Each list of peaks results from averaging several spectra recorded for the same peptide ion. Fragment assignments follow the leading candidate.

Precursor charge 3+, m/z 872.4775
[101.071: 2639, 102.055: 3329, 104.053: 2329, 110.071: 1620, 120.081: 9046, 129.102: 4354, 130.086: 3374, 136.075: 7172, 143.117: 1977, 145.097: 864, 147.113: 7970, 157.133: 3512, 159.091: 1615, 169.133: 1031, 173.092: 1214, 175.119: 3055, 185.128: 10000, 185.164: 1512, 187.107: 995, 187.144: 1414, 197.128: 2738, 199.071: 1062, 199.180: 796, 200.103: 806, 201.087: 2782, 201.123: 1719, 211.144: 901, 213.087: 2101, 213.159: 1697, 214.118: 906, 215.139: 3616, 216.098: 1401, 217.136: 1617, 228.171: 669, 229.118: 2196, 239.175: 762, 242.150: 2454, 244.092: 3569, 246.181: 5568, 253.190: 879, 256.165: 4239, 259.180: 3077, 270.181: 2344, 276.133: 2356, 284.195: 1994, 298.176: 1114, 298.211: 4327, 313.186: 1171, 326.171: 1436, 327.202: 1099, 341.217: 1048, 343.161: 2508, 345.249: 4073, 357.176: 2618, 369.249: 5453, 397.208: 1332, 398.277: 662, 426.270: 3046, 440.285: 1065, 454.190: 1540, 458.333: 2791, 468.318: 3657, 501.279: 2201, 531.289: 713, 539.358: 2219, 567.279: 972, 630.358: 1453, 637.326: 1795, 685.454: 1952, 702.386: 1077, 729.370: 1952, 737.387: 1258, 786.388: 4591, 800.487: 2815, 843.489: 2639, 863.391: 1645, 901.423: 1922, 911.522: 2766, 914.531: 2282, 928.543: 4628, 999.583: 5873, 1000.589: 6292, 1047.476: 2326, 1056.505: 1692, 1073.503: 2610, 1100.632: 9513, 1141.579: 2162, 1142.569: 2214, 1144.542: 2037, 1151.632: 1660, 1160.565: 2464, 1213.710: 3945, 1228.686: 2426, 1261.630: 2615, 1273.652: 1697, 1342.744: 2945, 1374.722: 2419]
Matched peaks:
147.113: y1 +K
246.181: y2 +V
345.249: y3 +V
458.333: y4 +L
685.454: y6 +NL
800.487: y7 +D
928.543: y8 +Q
999.583: y9 +A
1100.632: y10 +T
1213.710: y11 +I
1342.744: y12 +E
185.128: b2 +IA
298.211: b3 +I
369.249: b4 +A
468.318: b5 +V
539.358: b6 +A
1273.652: b13
129.102: y1-H2O
130.086: y1-NH3
228.171: y2-H2O
911.522: y8-NH3
1142.569: b12-H2O
157.133: a2
145.097: internal TA-CO
173.092: internal TA
185.164: internal LV-CO
187.144: internal IT-CO
197.128: internal IT-H2O
200.103: internal AQ
201.087: internal AE
213.159: internal LV
215.139: internal IT
216.098: internal QD-CO
242.150: internal AVA
244.092: internal QD
256.165: internal AIA
284.195: internal IAV
341.217: internal NLL
343.161: internal DNL
440.285: internal NLLV
101.071: Imm-Q
102.055: Imm-E
120.081: Imm-F
1000.589: y9 M+1
Peptide call: IAIAVAGF(+0.98)AESELEITAQDNLLVVK
How sure: 99%
Molecular formula: C118H195N27O39
Calculated mass: 2614.4105 Da
Share of listed intensity explained: 60%
Bonds covered: 16 of 24
Source protein: Small heat shock protein IbpA (ibpA, P0C054)
Order not shown by the fragments: I1-A2, G7-L13, N20-L21

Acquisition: The specimen is from Escherichia coli. Frag. method: HCD.